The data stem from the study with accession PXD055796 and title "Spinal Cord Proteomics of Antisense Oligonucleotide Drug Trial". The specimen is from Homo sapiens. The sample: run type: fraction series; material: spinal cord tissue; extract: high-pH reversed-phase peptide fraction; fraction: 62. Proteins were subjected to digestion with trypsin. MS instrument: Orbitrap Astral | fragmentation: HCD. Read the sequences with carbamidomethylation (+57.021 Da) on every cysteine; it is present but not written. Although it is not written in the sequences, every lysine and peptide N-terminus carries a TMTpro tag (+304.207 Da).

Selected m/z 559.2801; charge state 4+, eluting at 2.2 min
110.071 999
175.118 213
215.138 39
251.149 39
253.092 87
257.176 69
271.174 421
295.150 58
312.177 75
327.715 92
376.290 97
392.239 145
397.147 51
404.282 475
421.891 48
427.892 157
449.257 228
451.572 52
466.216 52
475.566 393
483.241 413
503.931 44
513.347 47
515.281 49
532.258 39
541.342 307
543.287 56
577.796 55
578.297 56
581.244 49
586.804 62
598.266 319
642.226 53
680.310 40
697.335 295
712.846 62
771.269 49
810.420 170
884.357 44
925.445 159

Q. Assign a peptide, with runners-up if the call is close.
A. VHLENMGSHDIVDGNHR, 0.99

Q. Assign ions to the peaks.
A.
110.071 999 imm(H)
175.118 213 y1
215.138 39 unknown
251.149 39 HL internal
253.092 87 HD internal
257.176 69 unknown
271.174 421 b2++
295.150 58 y2-NH3
312.177 75 y2
327.715 92 b3++
376.290 97 a1
392.239 145 b4++
397.147 51 GSHD internal
404.282 475 b1
421.891 48 unknown
427.892 157 unknown
449.257 228 b5++
451.572 52 unknown
466.216 52 y4-NH3
475.566 393 b10+++
483.241 413 y4
503.931 44 unknown
513.347 47 a2
515.281 49 unknown
532.258 39 unknown
541.342 307 b2
543.287 56 b7++
577.796 55 b8-H2O++
578.297 56 b8-NH3++
581.244 49 y5-NH3
586.804 62 b8++
598.266 319 y5
642.226 53 unknown
680.310 40 y6-NH3
697.335 295 y6
712.846 62 b10++
771.269 49 unknown
810.420 170 y7
884.357 44 unknown
925.445 159 y8

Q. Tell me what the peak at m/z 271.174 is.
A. m/z: 271.174 | Ion: b2++ | Description: the first 2 residues (VH), charge 2+

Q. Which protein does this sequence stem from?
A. Spectrin beta chain, erythrocytic (SPTB, P11277), residues 128 to 144; the same sequence is also encoded elsewhere (other genes: 2).

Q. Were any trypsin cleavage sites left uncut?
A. None.